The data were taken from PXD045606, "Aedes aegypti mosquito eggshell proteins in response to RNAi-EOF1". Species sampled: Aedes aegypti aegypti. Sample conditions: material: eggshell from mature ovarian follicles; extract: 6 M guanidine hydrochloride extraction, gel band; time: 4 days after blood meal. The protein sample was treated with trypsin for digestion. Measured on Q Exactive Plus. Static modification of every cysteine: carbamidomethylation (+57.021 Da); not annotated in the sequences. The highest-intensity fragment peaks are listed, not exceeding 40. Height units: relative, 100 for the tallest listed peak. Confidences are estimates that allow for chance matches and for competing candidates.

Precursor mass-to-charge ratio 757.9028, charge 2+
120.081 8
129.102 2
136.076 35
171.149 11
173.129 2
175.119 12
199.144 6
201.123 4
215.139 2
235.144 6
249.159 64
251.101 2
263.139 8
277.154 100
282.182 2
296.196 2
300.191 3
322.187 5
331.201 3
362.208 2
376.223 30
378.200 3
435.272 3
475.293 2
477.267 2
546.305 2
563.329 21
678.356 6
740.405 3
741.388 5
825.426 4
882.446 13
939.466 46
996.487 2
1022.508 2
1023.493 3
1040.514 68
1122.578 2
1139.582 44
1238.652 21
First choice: LYVVTGGFDQLFR - almost certain
Precursor error: -1.2 ppm
Cleavages seen: 11 of 12
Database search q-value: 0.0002
Organism: Aedes aegypti
Stretches of unproven order: L1-Y2
Ions assigned: 277.15 (b2); 1040.51 (y9); 249.16 (a2); 939.47 (y8); 1139.58 (y10); 136.08 (immonium Y); 376.22 (b3); 563.33 (y4); 1238.65 (y11); 882.45 (y7); 175.12 (y1); 171.15 (internal VV-CO); 120.08 (immonium F); 263.14 (internal YV); 678.36 (y5); 199.14 (internal VV); 235.14 (internal YV-CO); 322.19 (y2); 201.12 (internal VT); 825.43 (y6); 300.19 (internal VVT); 1023.49 (y9-NH3); 435.27 (y3); 282.18 (internal VVT-H2O); 475.29 (b4); 362.21 (internal YVV); 173.13 (internal VT-CO); 546.31 (y4-NH3); 1022.51 (y9-H2O)